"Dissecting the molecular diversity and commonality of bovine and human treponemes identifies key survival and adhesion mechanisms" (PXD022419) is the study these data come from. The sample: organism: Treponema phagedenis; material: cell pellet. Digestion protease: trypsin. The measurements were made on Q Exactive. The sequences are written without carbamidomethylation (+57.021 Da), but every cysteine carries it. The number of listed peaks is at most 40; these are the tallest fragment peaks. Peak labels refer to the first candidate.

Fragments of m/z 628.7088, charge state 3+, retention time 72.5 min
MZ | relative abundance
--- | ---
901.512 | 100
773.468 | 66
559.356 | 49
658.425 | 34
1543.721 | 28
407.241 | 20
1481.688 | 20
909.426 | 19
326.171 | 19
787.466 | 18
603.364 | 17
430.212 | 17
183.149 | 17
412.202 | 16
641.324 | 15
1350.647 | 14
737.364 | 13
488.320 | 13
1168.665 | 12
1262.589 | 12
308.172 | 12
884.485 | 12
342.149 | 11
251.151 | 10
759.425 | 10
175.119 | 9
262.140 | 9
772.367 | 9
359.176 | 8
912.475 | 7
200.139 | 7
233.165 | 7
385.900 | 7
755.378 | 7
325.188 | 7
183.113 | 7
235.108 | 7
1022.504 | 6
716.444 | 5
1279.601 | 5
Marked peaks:
m/z 175.12: y1
m/z 488.32: y4
m/z 559.36: y5
m/z 658.43: y6
m/z 787.47: y7
m/z 901.51: y8
m/z 1168.67: y11
m/z 251.15: b2
m/z 308.17: b3
m/z 407.24: b4
m/z 603.36: b6
m/z 716.44: b7
m/z 773.47: b8
m/z 884.49: y8-NH3
m/z 325.19: int. PIN
Rank 1: IHGVPVLGPINEVASLIR [near certain]
Molecular formula: C86H146N24O23; Monoisotopic mass: 1883.0993 Da; Matched intensity: 57%; Bonds covered: 12 of 17; From protein: Polysaccharide biosynthesis protein (FUT82_03130, A0A0B7GR84); Precursor neutral mass: 1883.105 Da; Order taken from the database: I1-H2, P5-V6, P9-I10, S15-I17